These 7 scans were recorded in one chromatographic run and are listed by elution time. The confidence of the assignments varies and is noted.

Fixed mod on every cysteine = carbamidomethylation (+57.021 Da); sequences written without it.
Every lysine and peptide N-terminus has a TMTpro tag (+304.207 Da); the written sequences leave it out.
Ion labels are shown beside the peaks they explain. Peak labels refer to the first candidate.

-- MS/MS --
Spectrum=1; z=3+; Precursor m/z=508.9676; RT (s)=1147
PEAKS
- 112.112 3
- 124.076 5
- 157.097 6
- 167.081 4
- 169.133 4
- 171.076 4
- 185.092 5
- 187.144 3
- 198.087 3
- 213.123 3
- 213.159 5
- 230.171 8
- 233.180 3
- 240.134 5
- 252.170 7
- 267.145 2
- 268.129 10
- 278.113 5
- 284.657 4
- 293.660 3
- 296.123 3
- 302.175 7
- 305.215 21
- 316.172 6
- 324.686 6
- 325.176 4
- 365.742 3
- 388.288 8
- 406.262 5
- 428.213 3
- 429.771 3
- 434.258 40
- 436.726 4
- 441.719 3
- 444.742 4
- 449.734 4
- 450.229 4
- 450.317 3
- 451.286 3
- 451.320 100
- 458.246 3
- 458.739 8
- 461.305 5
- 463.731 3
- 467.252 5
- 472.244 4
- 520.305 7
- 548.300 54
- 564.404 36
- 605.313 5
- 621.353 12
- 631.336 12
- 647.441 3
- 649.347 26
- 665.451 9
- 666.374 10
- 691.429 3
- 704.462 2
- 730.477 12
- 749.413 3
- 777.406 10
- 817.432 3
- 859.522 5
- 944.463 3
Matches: no confident match

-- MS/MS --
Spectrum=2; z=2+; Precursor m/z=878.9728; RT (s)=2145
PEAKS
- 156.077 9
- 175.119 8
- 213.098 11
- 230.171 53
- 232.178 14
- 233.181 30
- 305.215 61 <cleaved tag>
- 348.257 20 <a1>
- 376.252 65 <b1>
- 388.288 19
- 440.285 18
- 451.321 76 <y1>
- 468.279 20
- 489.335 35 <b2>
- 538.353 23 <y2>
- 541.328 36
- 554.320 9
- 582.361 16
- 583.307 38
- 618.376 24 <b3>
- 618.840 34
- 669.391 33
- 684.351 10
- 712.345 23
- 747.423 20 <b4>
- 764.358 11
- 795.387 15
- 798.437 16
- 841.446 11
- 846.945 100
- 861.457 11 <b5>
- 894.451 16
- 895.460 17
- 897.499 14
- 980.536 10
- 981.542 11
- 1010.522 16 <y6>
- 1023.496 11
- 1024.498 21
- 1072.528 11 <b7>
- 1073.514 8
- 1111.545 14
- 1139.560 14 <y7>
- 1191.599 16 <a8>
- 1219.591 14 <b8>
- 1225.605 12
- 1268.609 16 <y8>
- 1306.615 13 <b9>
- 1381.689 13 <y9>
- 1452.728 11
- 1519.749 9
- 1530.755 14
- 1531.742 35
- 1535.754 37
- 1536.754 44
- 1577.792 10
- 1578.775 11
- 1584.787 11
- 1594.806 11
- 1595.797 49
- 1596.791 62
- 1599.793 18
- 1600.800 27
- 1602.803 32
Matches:
1. AIEENNN(-17.03)FSK: 35%
2. AIEENN(-17.03)NFSK: 35%

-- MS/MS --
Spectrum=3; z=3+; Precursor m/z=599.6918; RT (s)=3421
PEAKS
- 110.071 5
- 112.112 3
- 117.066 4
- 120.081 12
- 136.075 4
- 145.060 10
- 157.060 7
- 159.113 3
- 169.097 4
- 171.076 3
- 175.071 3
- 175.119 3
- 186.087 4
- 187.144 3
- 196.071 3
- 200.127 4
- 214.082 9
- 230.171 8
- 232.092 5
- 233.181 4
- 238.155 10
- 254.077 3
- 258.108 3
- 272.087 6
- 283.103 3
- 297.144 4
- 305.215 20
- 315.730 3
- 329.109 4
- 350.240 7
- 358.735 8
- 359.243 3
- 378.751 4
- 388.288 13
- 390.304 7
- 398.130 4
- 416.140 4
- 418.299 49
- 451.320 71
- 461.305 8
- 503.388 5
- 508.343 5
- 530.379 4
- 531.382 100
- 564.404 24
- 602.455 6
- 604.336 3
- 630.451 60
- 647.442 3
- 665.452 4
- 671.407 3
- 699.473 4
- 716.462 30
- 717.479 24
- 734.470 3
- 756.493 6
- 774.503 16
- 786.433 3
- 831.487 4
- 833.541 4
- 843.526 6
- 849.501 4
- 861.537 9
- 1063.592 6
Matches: unidentified

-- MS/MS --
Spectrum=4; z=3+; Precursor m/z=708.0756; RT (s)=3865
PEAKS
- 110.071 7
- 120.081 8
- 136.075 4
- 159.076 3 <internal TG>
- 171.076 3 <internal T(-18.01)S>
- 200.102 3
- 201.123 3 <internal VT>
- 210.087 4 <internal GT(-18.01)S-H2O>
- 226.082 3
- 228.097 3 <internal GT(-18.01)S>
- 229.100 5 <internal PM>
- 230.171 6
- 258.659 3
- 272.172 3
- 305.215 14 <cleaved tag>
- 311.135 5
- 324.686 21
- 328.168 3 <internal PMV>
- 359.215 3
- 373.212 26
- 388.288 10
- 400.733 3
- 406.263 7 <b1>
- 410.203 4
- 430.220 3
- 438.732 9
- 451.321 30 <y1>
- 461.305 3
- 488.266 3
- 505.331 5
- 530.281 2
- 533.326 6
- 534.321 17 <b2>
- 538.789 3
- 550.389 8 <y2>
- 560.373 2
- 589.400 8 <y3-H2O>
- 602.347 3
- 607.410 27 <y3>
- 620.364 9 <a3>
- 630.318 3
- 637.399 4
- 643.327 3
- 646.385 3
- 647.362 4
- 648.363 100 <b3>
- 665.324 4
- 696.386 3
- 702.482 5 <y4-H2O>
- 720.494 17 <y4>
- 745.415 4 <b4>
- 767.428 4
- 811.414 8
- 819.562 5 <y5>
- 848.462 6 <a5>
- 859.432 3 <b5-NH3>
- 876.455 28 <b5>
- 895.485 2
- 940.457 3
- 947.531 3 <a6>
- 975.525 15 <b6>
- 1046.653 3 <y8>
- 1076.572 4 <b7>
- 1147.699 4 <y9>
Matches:
1. TQNPMVTGT(-18.01)SVLGVK: 55%
2. TQNPMVTGTS(-18.01)VLGVK: 30%

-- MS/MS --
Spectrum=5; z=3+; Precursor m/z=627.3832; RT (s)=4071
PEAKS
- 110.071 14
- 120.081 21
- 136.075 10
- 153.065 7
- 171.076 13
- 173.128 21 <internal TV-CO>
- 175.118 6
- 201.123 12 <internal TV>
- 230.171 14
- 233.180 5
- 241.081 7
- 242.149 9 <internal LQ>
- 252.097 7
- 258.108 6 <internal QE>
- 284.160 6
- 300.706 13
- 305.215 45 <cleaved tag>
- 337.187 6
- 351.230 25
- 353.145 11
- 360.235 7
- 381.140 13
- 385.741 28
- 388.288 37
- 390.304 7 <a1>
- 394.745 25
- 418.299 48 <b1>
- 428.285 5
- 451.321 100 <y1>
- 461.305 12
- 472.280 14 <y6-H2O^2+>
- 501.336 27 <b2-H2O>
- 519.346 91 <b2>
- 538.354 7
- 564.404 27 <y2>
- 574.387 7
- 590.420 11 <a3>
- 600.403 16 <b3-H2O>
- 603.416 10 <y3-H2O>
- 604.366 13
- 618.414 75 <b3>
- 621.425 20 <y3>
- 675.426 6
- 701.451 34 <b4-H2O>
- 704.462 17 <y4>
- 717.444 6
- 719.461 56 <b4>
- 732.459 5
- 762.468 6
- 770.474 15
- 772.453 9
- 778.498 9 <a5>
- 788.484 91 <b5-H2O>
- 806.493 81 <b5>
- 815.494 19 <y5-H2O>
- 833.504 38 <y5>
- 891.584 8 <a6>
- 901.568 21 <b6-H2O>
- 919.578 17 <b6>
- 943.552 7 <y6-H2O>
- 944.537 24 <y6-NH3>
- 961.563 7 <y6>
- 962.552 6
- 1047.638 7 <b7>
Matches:
1. LTVTSLQET(-18.01)GLK: 90%
Calculated mass: 1879.1276 Da
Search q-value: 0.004

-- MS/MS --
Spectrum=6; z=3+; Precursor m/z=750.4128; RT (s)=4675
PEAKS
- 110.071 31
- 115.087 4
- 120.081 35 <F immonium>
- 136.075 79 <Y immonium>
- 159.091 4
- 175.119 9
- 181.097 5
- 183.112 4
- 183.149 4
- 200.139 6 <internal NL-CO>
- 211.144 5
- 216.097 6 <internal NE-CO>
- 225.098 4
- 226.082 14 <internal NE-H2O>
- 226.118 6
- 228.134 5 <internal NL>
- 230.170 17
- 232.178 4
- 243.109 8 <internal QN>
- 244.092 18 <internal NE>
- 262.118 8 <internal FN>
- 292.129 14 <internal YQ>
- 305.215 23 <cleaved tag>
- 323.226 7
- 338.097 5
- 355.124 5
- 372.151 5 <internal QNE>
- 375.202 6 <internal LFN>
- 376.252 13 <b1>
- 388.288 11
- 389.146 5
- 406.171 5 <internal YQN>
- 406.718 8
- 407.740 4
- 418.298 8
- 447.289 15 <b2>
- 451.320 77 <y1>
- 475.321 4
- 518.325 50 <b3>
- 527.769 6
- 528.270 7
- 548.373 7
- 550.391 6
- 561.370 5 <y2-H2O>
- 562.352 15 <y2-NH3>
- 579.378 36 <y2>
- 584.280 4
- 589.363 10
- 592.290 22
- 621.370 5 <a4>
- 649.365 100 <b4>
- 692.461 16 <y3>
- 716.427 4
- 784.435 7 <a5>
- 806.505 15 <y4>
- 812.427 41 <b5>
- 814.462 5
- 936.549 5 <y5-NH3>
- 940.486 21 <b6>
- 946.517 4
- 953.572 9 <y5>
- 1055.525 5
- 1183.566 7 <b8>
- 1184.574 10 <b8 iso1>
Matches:
1. AAAMYQNELFNLQK: 99%
Calculated mass: 2248.2171 Da
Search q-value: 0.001

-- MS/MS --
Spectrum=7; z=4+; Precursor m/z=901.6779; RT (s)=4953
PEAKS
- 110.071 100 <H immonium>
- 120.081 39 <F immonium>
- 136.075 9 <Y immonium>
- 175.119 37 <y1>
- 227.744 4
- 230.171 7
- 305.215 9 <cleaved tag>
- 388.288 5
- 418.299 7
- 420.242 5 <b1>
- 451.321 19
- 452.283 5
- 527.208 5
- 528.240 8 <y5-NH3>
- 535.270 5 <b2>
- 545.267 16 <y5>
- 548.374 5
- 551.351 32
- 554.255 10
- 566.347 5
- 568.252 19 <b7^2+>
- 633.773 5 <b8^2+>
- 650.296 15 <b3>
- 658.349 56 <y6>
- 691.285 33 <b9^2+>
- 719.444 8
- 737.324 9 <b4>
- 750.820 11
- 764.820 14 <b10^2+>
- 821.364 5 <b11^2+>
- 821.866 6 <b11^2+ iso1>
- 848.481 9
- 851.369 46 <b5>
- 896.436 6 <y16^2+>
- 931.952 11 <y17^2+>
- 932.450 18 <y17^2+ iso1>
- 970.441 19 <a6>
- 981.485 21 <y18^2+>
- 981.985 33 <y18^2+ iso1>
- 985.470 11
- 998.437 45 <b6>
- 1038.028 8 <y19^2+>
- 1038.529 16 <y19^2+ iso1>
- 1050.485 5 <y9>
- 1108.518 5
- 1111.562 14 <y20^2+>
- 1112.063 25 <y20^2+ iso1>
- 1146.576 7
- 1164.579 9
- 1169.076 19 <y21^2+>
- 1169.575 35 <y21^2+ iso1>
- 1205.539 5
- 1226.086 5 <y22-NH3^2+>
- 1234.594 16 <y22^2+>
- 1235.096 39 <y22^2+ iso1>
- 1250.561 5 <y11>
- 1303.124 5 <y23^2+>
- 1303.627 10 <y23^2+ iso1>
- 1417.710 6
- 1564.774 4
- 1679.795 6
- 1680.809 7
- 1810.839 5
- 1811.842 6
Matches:
1. DDDSNFHMDFIVAASNLRAENYDIPSADR selected as M+1: 99%
Calculated mass: 3601.6704 Da
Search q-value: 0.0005

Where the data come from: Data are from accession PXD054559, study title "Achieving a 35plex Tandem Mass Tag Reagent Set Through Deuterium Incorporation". organism=Homo sapiens. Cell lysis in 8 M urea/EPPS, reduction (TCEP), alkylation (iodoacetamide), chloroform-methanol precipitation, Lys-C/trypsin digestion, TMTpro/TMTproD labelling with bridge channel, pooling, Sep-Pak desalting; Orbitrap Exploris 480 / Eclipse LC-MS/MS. Sample conditions: material: cells. The digestion used trypsin. Dissociation method: HCD.